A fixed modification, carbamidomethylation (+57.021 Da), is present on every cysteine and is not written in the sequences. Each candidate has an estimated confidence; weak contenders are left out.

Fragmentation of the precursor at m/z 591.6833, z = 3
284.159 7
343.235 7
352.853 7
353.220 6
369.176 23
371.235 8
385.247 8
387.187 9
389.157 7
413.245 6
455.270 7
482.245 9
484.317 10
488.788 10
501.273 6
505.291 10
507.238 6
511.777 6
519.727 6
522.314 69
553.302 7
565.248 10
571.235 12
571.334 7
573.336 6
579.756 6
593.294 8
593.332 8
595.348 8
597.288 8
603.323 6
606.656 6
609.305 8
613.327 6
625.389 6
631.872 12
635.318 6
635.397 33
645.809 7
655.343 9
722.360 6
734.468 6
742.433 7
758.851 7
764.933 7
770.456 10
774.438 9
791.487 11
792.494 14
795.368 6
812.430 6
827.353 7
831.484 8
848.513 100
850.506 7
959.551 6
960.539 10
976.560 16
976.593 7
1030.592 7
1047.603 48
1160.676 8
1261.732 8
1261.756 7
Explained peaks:
848.513 y8
522.314 y4
1047.603 y10
635.397 y5
976.560 y9
791.487 y7
505.291 y4-NH3
488.788 y9 2+
387.187 int(EGVT)
1261.732 y12
385.247 a4
595.348 b6-H2O
1160.676 y11
831.484 y8-NH3
1030.592 y10-NH3
764.933 y15-H2O 2+
734.468 y6
413.245 b4
959.551 y9-NH3
Proposed peptide: LLEGVTIAQGGVLPHIR
Confidence: 99%
Monoisotopic mass: 1772.0309 Da
Share of listed intensity explained: 52%
Cleavages seen: 10 of 16
Neutral mass: 1772.028 Da
Order taken from the database: L1-G4, P14-R17

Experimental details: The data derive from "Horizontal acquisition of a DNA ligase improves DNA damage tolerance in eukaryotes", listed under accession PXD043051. Species of origin: Adineta vaga. Recorded for this sample: material: whole animal soluble protein extract. The protease here was trypsin. Measured on timsTOF Pro.